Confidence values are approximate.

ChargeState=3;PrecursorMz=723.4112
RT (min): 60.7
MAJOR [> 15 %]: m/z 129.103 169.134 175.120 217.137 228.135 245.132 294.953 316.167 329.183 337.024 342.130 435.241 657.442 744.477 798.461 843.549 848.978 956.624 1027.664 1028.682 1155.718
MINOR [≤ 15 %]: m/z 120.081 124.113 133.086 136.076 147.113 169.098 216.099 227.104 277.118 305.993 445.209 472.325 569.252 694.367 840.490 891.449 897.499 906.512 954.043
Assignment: IMLNTPEDVQALVSGKLALR (prob. 99%)
Molecular formula: C95H166N26O29S | Mass error: +3.8 ppm | From protein: 26S proteasome non-ATPase regulatory subunit 11 (PSMD11, O00231) | Location: 259-278 | Taxon: Homo sapiens | Precursor neutral mass: 2167.212 Da
Peak assignments: y1 at 175.120; int(NT) at 216.099; a2 at 217.137; int(PE) at 227.104; int(LN) at 228.135; b2 at 245.132; int(LNT) at 329.183; int(PED) at 342.130; y4 at 472.325; y6 at 657.442; y7 at 744.477; y15++ at 798.461; y8 at 843.549; y16++ at 848.978; y17-NH3++ at 897.499; y18-NH3++ at 954.043; y9 at 956.624; y10 at 1027.664; y11 at 1155.718

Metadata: Sample from Homo sapiens. Protein digestion was performed with trypsin. The data were collected using HCD fragmentation.